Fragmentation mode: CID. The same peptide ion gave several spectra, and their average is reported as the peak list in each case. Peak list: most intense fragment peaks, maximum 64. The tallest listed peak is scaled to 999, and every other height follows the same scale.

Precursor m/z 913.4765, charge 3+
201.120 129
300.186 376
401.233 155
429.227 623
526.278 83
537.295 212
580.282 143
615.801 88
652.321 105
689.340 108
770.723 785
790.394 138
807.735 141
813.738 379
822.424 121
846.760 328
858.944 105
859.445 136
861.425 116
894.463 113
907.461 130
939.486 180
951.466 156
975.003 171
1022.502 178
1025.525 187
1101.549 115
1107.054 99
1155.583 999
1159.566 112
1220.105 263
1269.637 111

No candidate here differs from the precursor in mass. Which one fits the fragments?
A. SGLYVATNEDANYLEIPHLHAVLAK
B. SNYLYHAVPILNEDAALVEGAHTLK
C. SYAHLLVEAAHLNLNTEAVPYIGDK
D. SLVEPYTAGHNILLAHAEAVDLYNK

D (SLVEPYTAGHNILLAHAEAVDLYNK).

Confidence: 0.99
Peak identities:
- 537.295: y(4)+
- 652.321: y(5)+
- 822.424: y(7)+
- 951.466: y(8)+
- 1022.502: y(9)+
- 1159.566: y(10)+
- 580.282: y(10)++
- 615.801: y(11)++
- 939.486: y(17)++
- 975.003: y(18)++
- 1025.525: y(19)++
- 1107.054: y(20)++
- 1155.583: y(21)++
- 1220.105: y(22)++
- 813.738: y(22)+++
- 1269.637: y(23)++
- 846.760: y(23)+++
- 201.120: b(2)+
- 300.186: b(3)+
- 429.227: b(4)+
- 526.278: b(5)+
- 689.340: b(6)+
- 790.394: b(7)+
- 861.425: b(8)+
- 858.944: b(16)++
- 894.463: b(17)++
- 1101.549: b(21)++
- 401.233: a(4)+
- 907.461: p-H2O+++
- 859.445: b(16)++ iso1